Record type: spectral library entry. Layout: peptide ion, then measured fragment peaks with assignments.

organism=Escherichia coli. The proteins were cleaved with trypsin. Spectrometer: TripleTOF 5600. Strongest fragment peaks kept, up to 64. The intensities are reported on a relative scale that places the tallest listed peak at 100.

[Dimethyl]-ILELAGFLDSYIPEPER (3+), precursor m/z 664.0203
112.053	8	?
114.125	13	?
120.078	7	?
136.074	28	imm(Y)
199.107	7	?
227.174	8	?
229.115	7	?
269.137	7	?
271.180	7	?
314.161	14	y5^2+
323.170	7	?
326.114	7	?
354.192	7	?
384.186	10	y3-17
384.256	17	b3
401.211	43	y3
443.278	10	?
448.190	7	?
462.188	8	?
476.250	7	?
482.281	7	?
497.314	7	?
550.269	8	?
568.365	27	b5
625.373	17	?
625.398	40	b6
627.308	100	y5
627.341	23	?
643.711	8	?
723.357	7	y6-17
740.408	30	y6
744.471	23	?
756.471	7	?
772.450	28	b7
772.483	30	?
806.940	7	?
885.572	11	?
891.509	7	?
892.475	7	?
903.445	7	y7
905.524	8	?
913.473	10	?
971.495	7	?
990.471	7	y8
1000.587	7	b9
1069.603	23	b10-18
1087.601	7	b10
1105.531	7	y9
1106.497	7	?
1117.524	7	?
1140.496	8	?
1178.588	7	?
1204.630	7	?
1211.601	7	?
Est. probability: 0.90

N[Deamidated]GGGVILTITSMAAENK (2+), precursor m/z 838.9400
112.048	12	?
127.040	12	?
129.097	12	?
136.060	29	?
145.058	12	a2
259.096	12	?
274.108	12	?
284.123	12	?
287.089	18	?
330.062	19	?
358.161	35	?
358.181	35	?
372.180	18	y3-18
386.169	80	b5
390.200	24	y3
429.260	18	?
454.224	18	?
461.227	24	y4
481.233	13	b6-18
499.246	24	b6
521.282	12	?
532.266	29	y5
570.295	13	?
587.299	12	?
594.331	18	b7-18
612.332	29	b7
666.319	12	?
670.360	13	?
679.390	12	?
695.356	35	b8-18
750.344	35	y7
763.269	13	?
789.401	13	?
829.923	18	precursor-18^2+
851.387	65	y8
895.477	12	?
903.421	12	?
927.502	12	b10
947.432	12	y9-17
964.497	47	?
994.520	12	?
1047.528	18	y10-18
1065.530	59	y10
1083.523	12	?
1153.506	12	?
1178.631	95	y11
1178.683	31	?
1273.710	25	?
1291.674	41	y12
1291.733	100	?
Est. probability: 0.98